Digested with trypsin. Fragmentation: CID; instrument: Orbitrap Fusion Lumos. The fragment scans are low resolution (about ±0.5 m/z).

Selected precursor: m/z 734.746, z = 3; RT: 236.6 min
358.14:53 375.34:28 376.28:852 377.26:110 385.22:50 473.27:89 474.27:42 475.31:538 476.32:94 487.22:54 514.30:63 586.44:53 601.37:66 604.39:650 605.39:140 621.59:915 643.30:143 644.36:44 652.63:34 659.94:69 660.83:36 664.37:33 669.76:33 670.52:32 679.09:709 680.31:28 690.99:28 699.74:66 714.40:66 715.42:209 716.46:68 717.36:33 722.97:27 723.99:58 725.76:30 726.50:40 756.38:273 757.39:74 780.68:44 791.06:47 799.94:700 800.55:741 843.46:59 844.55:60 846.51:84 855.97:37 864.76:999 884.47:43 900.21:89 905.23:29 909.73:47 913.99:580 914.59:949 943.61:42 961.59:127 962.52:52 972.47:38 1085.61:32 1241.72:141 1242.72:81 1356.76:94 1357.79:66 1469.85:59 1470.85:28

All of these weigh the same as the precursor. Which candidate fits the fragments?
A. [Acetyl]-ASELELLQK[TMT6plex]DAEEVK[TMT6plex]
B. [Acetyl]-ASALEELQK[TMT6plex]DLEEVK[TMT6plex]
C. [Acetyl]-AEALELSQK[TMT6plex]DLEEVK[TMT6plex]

Choice B, [Acetyl]-ASALEELQK[TMT6plex]DLEEVK[TMT6plex]. Series b and y, matched ions: 8 for A, 23 for B and 18 for C.

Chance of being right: 99%
Labelled peaks: {"376.28": "y1", "377.26": "y1 M+1", "385.22": "b4", "475.31": "y2", "476.32": "y2 M+1", "514.30": "b5", "586.44": "y3-H2O", "604.39": "y3", "605.39": "y3 M+1", "621.59": "b9^2+", "643.30": "b6", "644.36": "b6 M+1", "659.94": "y7^2+", "679.09": "b10^2+", "723.99": "y8^2+", "726.50": "b11-H2O^2+", "756.38": "b7", "757.39": "b7 M+1", "780.68": "y9^2+", "799.94": "b12^2+", "846.51": "y5", "864.76": "b13^2+", "884.47": "b8", "909.73": "y11^2+", "913.99": "b14^2+", "943.61": "y6-H2O", "961.59": "y6", "962.52": "y6 M+1", "1241.72": "b9", "1242.72": "b9 M+1", "1356.76": "b10", "1357.79": "b10 M+1", "1469.85": "b11", "1470.85": "b11 M+1"}